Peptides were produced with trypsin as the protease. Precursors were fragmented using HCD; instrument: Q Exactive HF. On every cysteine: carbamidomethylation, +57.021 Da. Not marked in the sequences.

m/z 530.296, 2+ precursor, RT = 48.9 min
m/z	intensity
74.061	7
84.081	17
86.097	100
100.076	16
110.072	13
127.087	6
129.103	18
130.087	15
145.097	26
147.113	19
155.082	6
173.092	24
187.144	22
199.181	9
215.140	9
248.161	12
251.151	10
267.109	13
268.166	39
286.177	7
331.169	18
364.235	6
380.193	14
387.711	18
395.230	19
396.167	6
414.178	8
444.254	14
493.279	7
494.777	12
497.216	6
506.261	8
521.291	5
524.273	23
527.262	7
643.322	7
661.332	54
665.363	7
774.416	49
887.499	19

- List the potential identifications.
  ATILHEFTK (high, 99%)

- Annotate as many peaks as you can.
  imm(T) at 74.061, imm(K-NH3) at 84.081, imm(L/I) at 86.097, imm(H) at 110.072, y1-H2O at 129.103, y1-NH3 at 130.087, a2 at 145.097, y1 at 147.113, b2-H2O at 155.082, b2 at 173.092, int(TI-CO) at 187.144, int(TI) at 215.140, y2 at 248.161, int(LH) at 251.151, int(HE) at 267.109, b3-H2O at 268.166, b3 at 286.177, y5^2 at 331.169, int(ILH) at 364.235, int(LHE) at 380.193, y6^2 at 387.711, y3 at 395.230, int(HEF-H2O) at 396.167, int(HEF) at 414.178, y7^2 at 444.254, int(ILHE) at 493.279, y8^2 at 494.777, y4-H2O at 506.261, parent-H2O^2 at 521.291, y4 at 524.273, int(LHEF) at 527.262, y5-H2O at 643.322, y5 at 661.332, b6 at 665.363, y6 at 774.416, y7 at 887.499

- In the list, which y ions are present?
  y1, y2, y3, y4, y5, y6, y7 and y8.

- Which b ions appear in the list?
  b2, b3 and b6.

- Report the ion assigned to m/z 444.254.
  m/z 444.254 is labelled y7^2, which refers to the last 7 residues (ILHEFTK), charge 2+.